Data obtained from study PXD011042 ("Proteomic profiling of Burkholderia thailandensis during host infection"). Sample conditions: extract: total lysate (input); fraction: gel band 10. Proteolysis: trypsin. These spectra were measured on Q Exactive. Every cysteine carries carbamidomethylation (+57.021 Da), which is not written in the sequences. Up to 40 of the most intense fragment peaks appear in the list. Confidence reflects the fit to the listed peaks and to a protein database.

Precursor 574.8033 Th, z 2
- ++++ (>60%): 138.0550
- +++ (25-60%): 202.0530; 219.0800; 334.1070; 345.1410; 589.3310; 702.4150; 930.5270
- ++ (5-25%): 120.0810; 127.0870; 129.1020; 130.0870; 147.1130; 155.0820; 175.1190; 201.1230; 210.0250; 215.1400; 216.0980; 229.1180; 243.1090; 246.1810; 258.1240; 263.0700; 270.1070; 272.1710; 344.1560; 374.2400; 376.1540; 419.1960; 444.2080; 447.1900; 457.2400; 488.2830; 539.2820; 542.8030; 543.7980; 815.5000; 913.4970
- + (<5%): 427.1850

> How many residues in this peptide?
A total of 10 residues.

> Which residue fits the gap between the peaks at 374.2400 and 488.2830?
Observed 114.0430, residue mass 114.0429, matched to asparagine (N).

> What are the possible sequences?
AM(+15.99)DILTNQVK
Confidence in the match: almost certain, 99%
Other contenders: -

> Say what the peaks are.
129.1020 y1-H2O | 130.0870 y1-NH3 | 147.1130 y1 | 155.0820 b2-CH4SO | 201.1230 DI-CO internal | 215.1400 LT internal | 216.0980 TN internal | 219.0800 b2 | 229.1180 DI internal | 243.1090 NQ internal | 246.1810 y2 | 263.0700 M(+15.99)D internal | 270.1070 b3-CH4SO | 334.1070 b3 | 344.1560 TNQ internal | 374.2400 y3 | 376.1540 M(+15.99)DI internal | 419.1960 a4 | 447.1900 b4 | 457.2400 LTNQ internal | 488.2830 y4 | 539.2820 y9^2 | 542.8030 parent-CH4SO^2 | 589.3310 y5 | 702.4150 y6 | 815.5000 y7 | 913.4970 y8-NH3 | 930.5270 y8

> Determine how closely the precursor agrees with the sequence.
By calculation the m/z is 574.8026, which means an error of +1.2 ppm.